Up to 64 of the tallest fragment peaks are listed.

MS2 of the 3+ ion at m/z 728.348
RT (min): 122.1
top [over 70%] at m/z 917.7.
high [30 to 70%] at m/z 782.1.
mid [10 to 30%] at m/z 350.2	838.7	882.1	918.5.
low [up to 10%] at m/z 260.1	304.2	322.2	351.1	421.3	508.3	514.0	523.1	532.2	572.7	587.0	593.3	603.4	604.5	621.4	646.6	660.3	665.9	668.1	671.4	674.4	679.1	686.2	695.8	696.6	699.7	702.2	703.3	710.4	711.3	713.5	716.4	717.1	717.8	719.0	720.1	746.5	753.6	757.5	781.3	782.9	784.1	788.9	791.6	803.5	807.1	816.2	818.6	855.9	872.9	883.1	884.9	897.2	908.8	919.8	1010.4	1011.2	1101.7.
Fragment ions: y11²⁺ 646.6, y12²⁺ +V 695.8, y13²⁺ +D 753.6, y14²⁺ +G 782.1, y15²⁺ +L 838.7, y16²⁺ +S 882.1, y17²⁺ +A 917.7, y18²⁺ +W 1010.4, b2 +YW 350.2, b5 +ASL 621.4, b13²⁺ 720.1, b5-H2O 603.4, a2 322.2, y17-H2O²⁺ or y17-NH3²⁺ 908.8, b2 M+1 351.1, b5-H2O M+1 604.5
Potential peptides:
#1 YWASLGDVFVNDAFGTAH[Carbamidomethyl]R (0.65)

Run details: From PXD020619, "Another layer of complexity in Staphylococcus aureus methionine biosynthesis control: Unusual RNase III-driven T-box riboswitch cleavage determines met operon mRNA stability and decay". organism=Staphylococcus aureus subsp. aureus str. Newman. Recorded for this sample: strain: Newman; material: cells; medium: chemically defined medium without methionine; treatment: methionine addition after methionine deprivation; dose: 10 mM methionine; time: 60 min after methionine addition; method: Orbitrap Elite, label-free. The protein sample was treated with trypsin for digestion. Ions fragmented via CID. Expect fragment mass errors of up to 0.5 m/z.